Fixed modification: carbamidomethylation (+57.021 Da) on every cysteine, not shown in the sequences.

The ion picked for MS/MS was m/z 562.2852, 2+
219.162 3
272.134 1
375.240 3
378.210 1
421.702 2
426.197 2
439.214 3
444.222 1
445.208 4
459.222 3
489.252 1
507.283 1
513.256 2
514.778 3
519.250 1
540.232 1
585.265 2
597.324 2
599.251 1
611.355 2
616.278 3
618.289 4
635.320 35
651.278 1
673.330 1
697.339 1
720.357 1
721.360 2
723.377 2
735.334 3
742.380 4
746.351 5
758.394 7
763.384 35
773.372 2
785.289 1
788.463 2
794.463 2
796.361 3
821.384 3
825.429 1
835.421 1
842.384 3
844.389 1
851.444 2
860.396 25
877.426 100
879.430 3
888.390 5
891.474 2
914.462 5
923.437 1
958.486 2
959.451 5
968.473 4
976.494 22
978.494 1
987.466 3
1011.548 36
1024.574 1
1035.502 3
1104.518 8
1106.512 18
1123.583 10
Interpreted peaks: 375.24 = y(3) +LSR; 635.32 = y(5) +EM; 763.38 = y(6) +Q; 877.43 = y(7) +N; 439.21 = y(7)²⁺; 976.49 = y(8) +V; 489.25 = b(4); 618.29 = b(5) +E; 746.35 = y(6)-NH3; 860.40 = y(7)-NH3; 958.49 = y(8)-H2O; 959.45 = y(8)-NH3; 844.39 = b(7)-H2O
Match: FVNQEMLSR
P(correct): 0.99
Also possible: n/a
PTMs: none | Theoretical neutral mass: 1122.5492 Da | Precursor error: +5.9 ppm | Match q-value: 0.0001 | Precursor neutral mass: 1122.556 Da | Residues the ladder does not order: L7-R9

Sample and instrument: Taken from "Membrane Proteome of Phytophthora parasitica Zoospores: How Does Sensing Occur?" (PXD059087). Sample: Phytophthora nicotianae. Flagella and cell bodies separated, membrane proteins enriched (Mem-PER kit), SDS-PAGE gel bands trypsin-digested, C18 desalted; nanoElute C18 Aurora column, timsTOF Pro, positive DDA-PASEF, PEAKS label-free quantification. The sample: material: zoospore flagella membrane fraction; time: zoospore stage; medium: V8 liquid medium, then 2% water agar for 7 days, zoospores released in water; extract: membrane-enriched (Mem-PER), SDS-PAGE gel band in-gel tryptic digest. Proteolytic enzyme: trypsin. The mass spectrometer used for acquisition was timsTOF Pro.